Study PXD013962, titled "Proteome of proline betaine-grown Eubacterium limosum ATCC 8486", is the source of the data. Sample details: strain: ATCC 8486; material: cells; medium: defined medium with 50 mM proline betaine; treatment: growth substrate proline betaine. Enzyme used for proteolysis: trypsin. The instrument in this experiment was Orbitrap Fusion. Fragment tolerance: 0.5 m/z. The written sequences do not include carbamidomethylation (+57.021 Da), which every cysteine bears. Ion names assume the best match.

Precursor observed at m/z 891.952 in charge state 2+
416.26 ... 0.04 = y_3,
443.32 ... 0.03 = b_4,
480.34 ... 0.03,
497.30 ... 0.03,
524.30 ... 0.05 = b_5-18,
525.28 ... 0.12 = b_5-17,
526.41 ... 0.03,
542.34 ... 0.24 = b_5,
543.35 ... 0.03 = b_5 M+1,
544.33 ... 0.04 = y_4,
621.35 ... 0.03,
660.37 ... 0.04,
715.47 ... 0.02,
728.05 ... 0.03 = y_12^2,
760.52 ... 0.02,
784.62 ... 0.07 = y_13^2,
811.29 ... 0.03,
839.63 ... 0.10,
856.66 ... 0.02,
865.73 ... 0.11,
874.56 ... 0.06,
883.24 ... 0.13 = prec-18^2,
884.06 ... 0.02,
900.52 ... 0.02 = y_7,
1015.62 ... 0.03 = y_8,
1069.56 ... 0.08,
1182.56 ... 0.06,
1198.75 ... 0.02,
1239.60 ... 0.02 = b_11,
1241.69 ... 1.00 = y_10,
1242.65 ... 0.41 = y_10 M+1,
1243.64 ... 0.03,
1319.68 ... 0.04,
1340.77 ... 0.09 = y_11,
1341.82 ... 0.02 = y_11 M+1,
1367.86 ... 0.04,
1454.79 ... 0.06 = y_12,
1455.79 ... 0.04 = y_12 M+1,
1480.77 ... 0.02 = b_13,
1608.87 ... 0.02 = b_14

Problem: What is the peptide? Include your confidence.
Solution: NTLNVPEDQDLQLQR (prob. 0.99)